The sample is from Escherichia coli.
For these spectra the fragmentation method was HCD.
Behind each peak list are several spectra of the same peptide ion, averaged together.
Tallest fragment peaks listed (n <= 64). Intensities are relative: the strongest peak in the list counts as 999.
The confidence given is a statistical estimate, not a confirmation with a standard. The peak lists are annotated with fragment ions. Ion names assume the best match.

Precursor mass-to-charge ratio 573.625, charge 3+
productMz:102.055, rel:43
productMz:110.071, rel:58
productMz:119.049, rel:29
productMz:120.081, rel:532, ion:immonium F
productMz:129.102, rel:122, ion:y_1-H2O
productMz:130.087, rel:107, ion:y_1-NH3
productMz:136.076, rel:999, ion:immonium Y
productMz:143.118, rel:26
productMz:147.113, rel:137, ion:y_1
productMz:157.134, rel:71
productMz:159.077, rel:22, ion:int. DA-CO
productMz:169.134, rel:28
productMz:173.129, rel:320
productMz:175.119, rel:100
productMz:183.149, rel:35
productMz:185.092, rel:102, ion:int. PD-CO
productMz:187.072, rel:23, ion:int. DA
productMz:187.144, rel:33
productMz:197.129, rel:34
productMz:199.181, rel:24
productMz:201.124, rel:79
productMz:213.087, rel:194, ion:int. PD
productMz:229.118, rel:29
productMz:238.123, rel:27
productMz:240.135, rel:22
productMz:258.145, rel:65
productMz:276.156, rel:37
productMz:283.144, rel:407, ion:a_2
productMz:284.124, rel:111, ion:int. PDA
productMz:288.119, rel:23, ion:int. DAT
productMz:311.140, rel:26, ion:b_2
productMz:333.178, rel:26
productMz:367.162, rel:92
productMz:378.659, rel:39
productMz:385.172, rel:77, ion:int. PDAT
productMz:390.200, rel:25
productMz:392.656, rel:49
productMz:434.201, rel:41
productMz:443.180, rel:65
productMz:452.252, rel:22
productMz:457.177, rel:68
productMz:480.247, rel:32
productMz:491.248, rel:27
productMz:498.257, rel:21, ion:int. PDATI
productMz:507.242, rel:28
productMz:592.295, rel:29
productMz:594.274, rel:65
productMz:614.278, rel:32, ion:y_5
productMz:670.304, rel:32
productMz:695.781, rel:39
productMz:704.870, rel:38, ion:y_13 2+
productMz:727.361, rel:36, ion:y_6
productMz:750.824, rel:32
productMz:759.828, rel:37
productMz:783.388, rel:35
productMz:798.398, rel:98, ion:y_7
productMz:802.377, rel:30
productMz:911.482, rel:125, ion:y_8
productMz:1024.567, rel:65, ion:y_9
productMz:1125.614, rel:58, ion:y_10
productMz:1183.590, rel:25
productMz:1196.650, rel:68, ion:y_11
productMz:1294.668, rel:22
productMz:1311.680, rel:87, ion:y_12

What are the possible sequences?
- YFPDATILALTTNEK plus a sodium ion in place of a proton (+21.982 Da), site not determined [99%]

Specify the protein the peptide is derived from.
Pyruvate kinase I (pykF, P0AD61), residues 390 to 404.

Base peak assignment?
Peak m/z 136.076 -> immonium Y: the immonium ion of tyrosine.